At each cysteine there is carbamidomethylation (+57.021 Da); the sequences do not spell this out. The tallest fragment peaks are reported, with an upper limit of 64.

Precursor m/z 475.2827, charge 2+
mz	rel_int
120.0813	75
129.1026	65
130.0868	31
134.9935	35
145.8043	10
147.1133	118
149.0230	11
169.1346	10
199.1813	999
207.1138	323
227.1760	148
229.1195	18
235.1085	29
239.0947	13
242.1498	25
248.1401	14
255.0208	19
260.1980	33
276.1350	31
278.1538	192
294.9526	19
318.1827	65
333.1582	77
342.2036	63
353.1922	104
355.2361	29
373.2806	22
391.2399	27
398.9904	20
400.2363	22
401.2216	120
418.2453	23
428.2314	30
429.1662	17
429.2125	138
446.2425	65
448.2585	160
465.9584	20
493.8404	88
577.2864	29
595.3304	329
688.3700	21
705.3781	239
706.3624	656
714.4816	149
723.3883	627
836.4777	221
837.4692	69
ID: LIQFGLMK
How sure: almost certain, 99%
PTMs: none
Theoretical neutral mass: 948.5467 Da
Cleavages seen: 7 of 7
From protein: GATOR1 complex protein NPRL2 (NPRL2, Q8WTW4)
Order not fixed by the main ion series: none
Interpreted peaks: 120.08 -> imm. F; 129.10 -> y1-18; 130.09 -> y1-17; 147.11 -> y1; 199.18 -> a2; 227.18 -> b2; 242.15 -> IQ internal; 248.14 -> QF-28 internal; 276.14 -> QF internal; 278.15 -> y2; 318.18 -> FGL internal; 333.16 -> QFG internal; 355.24 -> b3; 391.24 -> y3; 446.24 -> IQFG internal; 448.26 -> y4; 595.33 -> y5; 706.36 -> y6-17; 723.39 -> y6; 836.48 -> y7

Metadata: Taxon: Homo sapiens. Proteins were proteolysed with trypsin. Acquired with HCD fragmentation.